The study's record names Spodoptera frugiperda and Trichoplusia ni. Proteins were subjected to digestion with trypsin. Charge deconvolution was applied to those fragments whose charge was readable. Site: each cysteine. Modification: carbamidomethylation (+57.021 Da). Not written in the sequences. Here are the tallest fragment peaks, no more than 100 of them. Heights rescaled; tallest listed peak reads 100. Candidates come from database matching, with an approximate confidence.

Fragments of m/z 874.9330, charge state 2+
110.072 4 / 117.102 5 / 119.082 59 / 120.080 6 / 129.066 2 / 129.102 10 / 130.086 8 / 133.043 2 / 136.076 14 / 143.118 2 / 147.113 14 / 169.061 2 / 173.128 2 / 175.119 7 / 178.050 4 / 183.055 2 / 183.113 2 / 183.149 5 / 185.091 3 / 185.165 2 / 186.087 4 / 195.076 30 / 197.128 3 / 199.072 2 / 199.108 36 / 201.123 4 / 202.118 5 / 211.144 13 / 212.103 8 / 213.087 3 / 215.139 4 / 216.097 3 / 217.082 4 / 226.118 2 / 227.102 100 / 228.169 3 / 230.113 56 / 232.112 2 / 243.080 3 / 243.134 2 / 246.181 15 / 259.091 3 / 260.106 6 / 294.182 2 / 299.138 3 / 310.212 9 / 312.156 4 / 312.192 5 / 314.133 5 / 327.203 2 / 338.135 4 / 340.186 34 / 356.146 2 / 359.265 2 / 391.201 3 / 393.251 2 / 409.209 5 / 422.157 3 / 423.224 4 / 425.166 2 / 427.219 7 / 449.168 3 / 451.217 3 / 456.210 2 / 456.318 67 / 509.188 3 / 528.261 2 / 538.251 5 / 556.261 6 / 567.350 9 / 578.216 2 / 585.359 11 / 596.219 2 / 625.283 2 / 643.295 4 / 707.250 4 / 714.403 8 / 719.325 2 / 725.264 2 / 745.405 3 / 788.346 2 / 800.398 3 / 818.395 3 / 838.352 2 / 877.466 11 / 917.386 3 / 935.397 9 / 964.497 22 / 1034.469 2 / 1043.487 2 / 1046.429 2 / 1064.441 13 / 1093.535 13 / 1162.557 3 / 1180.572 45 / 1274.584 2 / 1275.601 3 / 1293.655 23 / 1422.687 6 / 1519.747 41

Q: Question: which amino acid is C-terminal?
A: K (lysine).

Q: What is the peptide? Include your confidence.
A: TQPEISESYEEPLVK (confidence 99%)

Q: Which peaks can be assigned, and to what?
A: y1 = 147.113, y2 = 246.181, y3 = 359.265, y4 = 456.318, y5 = 585.359, y6 = 714.403, y7 = 877.466, y8 = 964.497, y9 = 1093.535, y10 = 1180.572, y11 = 1293.655, y12 = 1422.687, y13 = 1519.747, b2 = 230.113, b4 = 456.210, y1-H2O = 129.102, y1-NH3 = 130.086, y2-H2O = 228.169, y5-H2O = 567.350, y10-H2O = 1162.557, b2-H2O = 212.103, b2-NH3 = 213.087, a2 = 202.118, internal-IS-CO = 173.128, internal-IS-H2O = 183.113, internal-PL-CO = 183.149, internal-SE-H2O = 199.072, internal-PE-CO = 199.108, internal-IS = 201.123, internal-PL = 211.144, internal-EI-CO = 215.139, internal-SE = 217.082, internal-QP = 226.118, internal-PE = 227.102, internal-EI = 243.134, internal-EE = 259.091, internal-PLV = 310.212, internal-EEP-H2O = 338.135, internal-PEI = 340.186, internal-EEP = 356.146, internal-YEE = 422.157, internal-PEIS = 427.219, internal-ESYE = 509.188, internal-PEISE = 556.261, internal-PEISES = 643.295, imm(Y) = 136.076

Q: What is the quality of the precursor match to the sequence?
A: Calculation gives m/z 874.9331, hence an error of -0.1 ppm.